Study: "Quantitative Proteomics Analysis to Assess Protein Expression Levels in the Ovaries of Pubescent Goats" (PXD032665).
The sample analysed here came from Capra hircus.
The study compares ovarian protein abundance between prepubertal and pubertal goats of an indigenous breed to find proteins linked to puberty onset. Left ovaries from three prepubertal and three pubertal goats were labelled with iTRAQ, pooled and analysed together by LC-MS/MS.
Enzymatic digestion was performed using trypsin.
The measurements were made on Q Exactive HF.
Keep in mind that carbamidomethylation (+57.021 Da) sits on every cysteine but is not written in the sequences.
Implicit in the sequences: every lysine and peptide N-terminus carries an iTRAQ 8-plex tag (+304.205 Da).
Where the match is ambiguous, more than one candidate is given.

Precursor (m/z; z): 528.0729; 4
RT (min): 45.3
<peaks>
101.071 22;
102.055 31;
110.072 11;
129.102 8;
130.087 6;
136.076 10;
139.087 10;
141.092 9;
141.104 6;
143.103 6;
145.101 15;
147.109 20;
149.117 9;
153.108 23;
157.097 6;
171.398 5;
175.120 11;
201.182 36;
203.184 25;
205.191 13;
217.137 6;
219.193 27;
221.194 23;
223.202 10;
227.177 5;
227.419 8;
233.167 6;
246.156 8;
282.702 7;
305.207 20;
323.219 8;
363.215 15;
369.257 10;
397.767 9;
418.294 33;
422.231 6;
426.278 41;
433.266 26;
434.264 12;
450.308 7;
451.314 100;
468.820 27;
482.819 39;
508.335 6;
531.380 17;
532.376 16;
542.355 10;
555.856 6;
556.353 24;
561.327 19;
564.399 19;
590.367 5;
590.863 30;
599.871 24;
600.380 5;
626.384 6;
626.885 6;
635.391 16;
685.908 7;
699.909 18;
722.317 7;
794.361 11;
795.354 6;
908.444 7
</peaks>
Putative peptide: KGGIFSAEFLK
Confidence: 0.99
Competing matches: none close
Mods: only the fixed ones; Chemical formula: C78[13C]21H161N22[15N]3O24; Calculated mass: 2108.2762 Da; Mass error: -6.5 ppm; Intensity explained: 40%; Bond coverage: 10 of 10; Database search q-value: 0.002
Peak identities: 451.314: y1; 564.399: y2; 282.702: y2++; 369.257: b1++; 397.767: b2++; 426.278: b3++; 482.819: b4++; 556.353: b5++; 599.871: b6++; 635.391: b7++; 699.909: b8++; 590.863: b6-H2O++; 626.384: b7-H2O++; 102.055: imm. E; 305.207: whole tag; 626.885: b7-H2O++ isotope